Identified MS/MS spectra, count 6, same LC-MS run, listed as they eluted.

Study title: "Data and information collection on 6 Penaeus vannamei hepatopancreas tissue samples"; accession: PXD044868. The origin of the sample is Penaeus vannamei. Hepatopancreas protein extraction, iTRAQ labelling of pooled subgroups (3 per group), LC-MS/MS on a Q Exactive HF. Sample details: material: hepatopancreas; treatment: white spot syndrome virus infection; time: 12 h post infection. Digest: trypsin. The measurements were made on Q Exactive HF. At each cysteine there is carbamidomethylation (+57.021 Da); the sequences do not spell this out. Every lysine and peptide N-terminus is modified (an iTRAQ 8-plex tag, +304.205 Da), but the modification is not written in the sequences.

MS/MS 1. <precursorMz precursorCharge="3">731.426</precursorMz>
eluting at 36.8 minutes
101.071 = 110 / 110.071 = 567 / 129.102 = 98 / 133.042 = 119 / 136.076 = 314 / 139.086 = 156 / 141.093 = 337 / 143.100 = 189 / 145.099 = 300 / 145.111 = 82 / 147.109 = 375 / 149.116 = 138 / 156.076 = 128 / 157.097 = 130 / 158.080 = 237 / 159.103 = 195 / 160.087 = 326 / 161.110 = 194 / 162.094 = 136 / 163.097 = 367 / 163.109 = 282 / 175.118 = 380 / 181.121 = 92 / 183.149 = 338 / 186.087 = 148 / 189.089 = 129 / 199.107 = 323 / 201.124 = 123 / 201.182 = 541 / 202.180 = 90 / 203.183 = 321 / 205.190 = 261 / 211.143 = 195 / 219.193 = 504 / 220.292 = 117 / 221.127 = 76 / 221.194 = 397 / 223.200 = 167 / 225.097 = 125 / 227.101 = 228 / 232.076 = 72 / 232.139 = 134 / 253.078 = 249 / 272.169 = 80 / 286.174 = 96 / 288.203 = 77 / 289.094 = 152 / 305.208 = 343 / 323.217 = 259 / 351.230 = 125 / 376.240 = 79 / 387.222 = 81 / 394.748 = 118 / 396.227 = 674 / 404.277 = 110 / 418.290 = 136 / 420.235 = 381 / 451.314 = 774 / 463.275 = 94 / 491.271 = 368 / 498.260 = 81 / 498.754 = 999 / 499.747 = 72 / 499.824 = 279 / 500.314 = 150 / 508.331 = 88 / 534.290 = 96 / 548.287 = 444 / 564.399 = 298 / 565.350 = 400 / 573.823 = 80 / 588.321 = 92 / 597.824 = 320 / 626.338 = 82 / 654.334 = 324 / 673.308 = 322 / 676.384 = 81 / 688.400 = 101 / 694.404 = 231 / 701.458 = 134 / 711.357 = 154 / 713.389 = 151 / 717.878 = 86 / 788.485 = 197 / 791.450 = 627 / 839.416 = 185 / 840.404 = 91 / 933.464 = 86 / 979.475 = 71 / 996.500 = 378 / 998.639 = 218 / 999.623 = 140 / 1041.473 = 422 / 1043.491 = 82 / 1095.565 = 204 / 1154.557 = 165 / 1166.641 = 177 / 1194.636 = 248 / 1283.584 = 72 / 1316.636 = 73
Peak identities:
m/z 498.754: b6++
m/z 451.314: y1
m/z 110.071: immonium H
m/z 548.287: b7++
m/z 996.500: b6
m/z 305.208: whole tag
m/z 597.824: b8++
m/z 564.399: y2
m/z 1194.636: b8
m/z 1095.565: b7
m/z 788.485: y4
m/z 1166.641: a8
m/z 701.458: y3
m/z 351.230: y3++
m/z 394.748: y4++
m/z 979.475: b6-NH3
Match: REGFSDVVPISHIK
Confidence: confident
Mods: only the fixed ones; Stretches of unproven order: R1-D6, P9-I10

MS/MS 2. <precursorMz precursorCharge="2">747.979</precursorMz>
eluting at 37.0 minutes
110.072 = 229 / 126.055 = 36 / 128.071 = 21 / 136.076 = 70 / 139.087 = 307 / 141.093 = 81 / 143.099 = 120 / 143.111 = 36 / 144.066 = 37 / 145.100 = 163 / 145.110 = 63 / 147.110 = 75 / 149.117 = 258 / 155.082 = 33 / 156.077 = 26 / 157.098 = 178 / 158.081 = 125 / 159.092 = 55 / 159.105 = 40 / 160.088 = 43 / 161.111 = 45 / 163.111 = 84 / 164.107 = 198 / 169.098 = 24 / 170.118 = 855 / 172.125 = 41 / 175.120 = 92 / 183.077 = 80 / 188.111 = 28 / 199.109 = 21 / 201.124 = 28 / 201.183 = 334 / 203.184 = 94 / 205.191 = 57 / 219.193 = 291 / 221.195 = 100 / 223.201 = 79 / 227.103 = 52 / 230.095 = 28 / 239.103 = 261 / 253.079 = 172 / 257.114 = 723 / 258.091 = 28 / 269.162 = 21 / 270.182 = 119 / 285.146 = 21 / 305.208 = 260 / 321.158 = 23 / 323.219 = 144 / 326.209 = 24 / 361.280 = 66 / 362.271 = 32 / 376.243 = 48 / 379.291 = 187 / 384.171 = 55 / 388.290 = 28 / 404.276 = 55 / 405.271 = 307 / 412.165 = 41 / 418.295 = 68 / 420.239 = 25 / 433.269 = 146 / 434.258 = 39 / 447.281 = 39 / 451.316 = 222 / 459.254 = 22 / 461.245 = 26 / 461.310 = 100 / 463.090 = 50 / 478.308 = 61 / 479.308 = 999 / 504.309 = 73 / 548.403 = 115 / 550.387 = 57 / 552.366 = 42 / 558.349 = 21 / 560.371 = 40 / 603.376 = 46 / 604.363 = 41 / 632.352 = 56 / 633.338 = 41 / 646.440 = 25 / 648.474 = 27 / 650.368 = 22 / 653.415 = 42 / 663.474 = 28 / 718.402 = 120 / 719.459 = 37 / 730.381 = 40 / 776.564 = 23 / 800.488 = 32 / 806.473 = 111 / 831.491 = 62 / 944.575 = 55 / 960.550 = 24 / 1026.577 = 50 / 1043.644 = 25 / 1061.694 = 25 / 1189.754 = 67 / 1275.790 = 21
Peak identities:
m/z 405.271: a1
m/z 451.316: y1
m/z 433.269: b1
m/z 718.402: b4
m/z 504.309: b2
m/z 831.491: b5
m/z 550.387: y2
m/z 944.575: b6
m/z 603.376: b3
m/z 663.474: y3
m/z 1061.694: y7
m/z 1043.644: b7
m/z 646.440: y3-NH3
m/z 776.564: y4
Match: QAVDIIVK isolated at M+1
Confidence: fairly confident
Mods: only the fixed ones; Stretches of unproven order: none

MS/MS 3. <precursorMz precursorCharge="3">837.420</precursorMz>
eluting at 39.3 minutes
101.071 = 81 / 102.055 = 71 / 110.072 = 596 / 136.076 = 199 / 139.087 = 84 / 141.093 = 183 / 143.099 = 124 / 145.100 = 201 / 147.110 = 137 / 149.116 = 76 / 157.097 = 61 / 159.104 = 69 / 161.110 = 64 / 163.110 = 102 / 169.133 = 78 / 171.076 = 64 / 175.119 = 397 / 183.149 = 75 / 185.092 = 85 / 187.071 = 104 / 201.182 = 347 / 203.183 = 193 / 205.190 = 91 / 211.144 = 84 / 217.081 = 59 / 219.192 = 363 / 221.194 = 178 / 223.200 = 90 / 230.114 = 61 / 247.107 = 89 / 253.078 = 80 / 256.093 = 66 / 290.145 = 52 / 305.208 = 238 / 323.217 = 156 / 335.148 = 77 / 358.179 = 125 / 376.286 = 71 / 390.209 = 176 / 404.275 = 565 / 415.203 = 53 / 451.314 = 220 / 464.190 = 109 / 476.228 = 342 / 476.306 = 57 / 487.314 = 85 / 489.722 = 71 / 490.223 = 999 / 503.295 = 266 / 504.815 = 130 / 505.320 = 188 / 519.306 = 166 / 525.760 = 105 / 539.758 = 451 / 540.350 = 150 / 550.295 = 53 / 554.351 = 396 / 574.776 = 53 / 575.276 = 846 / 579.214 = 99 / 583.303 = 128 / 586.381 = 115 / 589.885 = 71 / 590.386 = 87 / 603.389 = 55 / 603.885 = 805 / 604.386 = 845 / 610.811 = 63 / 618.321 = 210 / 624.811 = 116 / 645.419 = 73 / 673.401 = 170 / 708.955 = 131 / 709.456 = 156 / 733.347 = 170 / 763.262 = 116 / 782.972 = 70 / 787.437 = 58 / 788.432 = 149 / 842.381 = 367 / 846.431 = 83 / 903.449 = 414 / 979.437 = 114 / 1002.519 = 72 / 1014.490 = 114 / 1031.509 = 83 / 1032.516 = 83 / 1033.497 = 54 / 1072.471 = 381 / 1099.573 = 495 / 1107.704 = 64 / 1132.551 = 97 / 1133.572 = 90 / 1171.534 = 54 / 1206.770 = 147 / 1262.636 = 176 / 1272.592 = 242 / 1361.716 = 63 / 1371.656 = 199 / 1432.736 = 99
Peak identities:
m/z 490.223: b6++
m/z 575.276: b8++
m/z 110.072: immonium H
m/z 1099.573: y10
m/z 539.758: b7++
m/z 903.449: y8
m/z 175.119: y1
m/z 842.381: b5
m/z 136.076: immonium Y
m/z 1262.636: y11
m/z 673.401: y6
m/z 788.432: y7
m/z 583.303: b2
m/z 624.811: b9++
m/z 979.437: b6
m/z 1432.736: y13
m/z 1002.519: y9
m/z 1361.716: y12
m/z 550.295: y10++
Match: YDSGDHVAVYPVN(deam)DTALVNR
Confidence: fairly confident
Mods: deamidation on N13; Stretches of unproven order: Y1-D2, S3-D5, T15-N19

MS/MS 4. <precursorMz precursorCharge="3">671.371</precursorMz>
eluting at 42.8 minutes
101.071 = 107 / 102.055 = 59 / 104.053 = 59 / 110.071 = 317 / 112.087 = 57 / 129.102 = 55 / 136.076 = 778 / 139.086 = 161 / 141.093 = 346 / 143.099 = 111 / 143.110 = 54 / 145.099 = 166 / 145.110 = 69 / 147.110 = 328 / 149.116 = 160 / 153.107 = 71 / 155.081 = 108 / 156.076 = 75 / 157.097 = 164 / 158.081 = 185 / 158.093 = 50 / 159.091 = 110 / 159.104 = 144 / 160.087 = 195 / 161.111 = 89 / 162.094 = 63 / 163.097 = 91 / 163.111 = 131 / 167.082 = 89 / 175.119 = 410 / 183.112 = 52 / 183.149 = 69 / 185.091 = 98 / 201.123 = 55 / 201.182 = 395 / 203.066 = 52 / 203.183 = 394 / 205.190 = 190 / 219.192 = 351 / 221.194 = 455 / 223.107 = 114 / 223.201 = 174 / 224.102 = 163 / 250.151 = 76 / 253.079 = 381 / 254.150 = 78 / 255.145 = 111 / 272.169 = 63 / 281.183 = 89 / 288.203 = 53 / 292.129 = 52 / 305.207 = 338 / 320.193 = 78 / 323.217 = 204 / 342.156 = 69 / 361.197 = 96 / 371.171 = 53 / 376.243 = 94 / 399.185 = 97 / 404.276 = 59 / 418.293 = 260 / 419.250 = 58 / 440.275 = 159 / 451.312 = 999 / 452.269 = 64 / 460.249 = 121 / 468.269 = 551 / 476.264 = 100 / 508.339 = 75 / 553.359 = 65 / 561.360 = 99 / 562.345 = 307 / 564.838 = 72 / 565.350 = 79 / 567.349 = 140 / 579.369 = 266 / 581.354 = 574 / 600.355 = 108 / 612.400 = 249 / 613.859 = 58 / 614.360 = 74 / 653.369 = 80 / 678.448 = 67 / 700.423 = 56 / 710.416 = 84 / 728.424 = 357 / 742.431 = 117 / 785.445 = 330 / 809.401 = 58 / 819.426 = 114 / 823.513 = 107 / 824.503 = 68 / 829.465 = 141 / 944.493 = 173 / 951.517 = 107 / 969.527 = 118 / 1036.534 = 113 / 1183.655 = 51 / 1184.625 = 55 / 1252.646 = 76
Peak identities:
m/z 451.312: y1
m/z 136.076: immonium Y
m/z 581.354: b2
m/z 468.269: b1
m/z 728.424: b3
m/z 305.207: whole tag
m/z 785.445: b4
m/z 562.345: y2-NH3
m/z 579.369: y2
m/z 944.493: y5
m/z 440.275: a1
m/z 829.465: y4
m/z 969.527: b6
m/z 742.431: y3
m/z 101.071: immonium Q
m/z 951.517: b6-H2O
m/z 561.360: y2-H2O
m/z 399.185: int PSVD
m/z 710.416: b3-H2O
m/z 1252.646: b9-H2O
m/z 553.359: a2
m/z 700.423: a3
Match: YIFGPSVDSYQK
Confidence: confident
Mods: only the fixed ones; Stretches of unproven order: P5-S6

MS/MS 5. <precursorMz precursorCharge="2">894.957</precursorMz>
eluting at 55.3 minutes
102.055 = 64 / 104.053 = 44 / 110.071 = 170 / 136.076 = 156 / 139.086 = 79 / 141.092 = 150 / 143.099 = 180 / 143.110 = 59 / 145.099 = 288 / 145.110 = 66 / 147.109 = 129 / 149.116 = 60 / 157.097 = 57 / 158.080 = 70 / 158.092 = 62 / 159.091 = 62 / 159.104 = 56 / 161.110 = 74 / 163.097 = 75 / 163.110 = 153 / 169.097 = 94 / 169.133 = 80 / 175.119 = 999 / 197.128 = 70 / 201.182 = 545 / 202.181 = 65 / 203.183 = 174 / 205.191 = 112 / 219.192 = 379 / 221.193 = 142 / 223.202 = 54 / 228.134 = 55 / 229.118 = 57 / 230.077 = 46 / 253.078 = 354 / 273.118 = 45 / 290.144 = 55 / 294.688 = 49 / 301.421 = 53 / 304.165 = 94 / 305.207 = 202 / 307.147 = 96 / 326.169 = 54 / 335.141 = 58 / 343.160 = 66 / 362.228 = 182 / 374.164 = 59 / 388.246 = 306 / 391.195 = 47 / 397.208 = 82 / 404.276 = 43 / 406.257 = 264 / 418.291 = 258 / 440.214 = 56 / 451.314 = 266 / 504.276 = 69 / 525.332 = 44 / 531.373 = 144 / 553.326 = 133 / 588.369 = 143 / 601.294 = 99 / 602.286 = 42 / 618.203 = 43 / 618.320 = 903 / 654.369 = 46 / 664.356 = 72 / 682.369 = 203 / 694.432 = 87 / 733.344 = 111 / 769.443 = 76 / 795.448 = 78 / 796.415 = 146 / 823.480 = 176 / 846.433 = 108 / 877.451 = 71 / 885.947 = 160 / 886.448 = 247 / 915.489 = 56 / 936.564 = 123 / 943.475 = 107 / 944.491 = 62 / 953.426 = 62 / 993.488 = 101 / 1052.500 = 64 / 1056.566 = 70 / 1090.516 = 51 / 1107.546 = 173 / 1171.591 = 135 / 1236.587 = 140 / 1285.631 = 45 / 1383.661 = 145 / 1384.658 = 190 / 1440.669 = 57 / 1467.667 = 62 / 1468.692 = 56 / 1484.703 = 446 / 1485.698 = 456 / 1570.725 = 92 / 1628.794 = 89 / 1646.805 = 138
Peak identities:
m/z 175.119: y1
m/z 618.320: y5
m/z 406.257: b1
m/z 886.448: parent-NH3++
m/z 682.369: b3
m/z 1384.658: y11 isotope
m/z 1107.546: y9
m/z 885.947: parent-H2O++
m/z 796.415: b4
m/z 1383.661: y11
m/z 1236.587: y10
m/z 1171.591: b7
m/z 553.326: b2
m/z 733.344: y6
m/z 846.433: y7
m/z 943.475: b5
m/z 993.488: y8
m/z 601.294: y5-NH3
m/z 664.356: b3-H2O
m/z 1056.566: b6
m/z 504.276: y4
m/z 343.160: int LDN
m/z 102.055: immonium E
m/z 158.092: y1-NH3
m/z 374.164: y3-NH3
m/z 915.489: a5
m/z 290.144: y2
m/z 1090.516: y9-NH3
m/z 391.195: y3
m/z 654.369: a3
m/z 1285.631: b8
m/z 273.118: y2-NH3
m/z 525.332: a2
Match: TFENFLDNLTDR
Confidence: confident
Mods: only the fixed ones; Stretches of unproven order: none

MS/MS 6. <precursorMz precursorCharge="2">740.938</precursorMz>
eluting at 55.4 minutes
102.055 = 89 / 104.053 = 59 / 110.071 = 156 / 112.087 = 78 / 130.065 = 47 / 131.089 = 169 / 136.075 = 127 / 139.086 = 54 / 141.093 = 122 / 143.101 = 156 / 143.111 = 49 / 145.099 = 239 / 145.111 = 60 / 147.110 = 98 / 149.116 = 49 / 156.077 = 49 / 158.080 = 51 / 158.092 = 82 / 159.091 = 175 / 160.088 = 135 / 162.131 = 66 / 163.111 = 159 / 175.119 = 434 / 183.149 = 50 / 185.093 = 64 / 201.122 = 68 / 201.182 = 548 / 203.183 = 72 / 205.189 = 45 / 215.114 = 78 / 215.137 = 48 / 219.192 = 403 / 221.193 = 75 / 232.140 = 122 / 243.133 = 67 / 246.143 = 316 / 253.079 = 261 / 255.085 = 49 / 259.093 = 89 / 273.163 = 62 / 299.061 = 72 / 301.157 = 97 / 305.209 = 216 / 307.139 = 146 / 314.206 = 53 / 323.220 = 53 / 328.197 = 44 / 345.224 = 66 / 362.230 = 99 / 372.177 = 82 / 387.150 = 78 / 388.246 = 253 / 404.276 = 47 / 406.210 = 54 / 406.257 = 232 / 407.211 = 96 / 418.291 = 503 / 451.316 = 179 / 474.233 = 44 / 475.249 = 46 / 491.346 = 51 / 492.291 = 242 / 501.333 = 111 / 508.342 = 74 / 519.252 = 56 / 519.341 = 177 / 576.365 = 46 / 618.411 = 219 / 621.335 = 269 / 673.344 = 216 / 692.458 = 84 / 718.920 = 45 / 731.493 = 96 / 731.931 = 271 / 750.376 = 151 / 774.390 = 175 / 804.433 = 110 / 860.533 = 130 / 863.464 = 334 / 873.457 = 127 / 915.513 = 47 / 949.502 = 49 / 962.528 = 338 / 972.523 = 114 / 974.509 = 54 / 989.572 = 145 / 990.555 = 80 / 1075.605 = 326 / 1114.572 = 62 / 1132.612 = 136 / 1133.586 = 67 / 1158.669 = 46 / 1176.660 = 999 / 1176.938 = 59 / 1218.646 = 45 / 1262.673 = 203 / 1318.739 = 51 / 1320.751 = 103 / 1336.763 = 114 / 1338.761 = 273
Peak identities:
m/z 175.119: y1
m/z 962.528: y8
m/z 863.464: y7
m/z 1075.605: y9
m/z 731.931: parent-H2O++
m/z 621.335: y5
m/z 492.291: y4
m/z 406.257: b1
m/z 618.411: b3
m/z 519.341: b2
m/z 750.376: y6
m/z 989.572: b6
m/z 860.533: b5
m/z 232.140: y2
m/z 501.333: b2-H2O
m/z 731.493: b4
m/z 102.055: immonium E
m/z 158.092: y1-NH3
m/z 372.177: int LEE
m/z 215.114: y2-NH3
m/z 112.087: immonium R-NH3
m/z 345.224: y3
m/z 491.346: a2
m/z 328.197: y3-NH3
Match: TLVLEEFIGR
Confidence: confident
Mods: only the fixed ones; Stretches of unproven order: none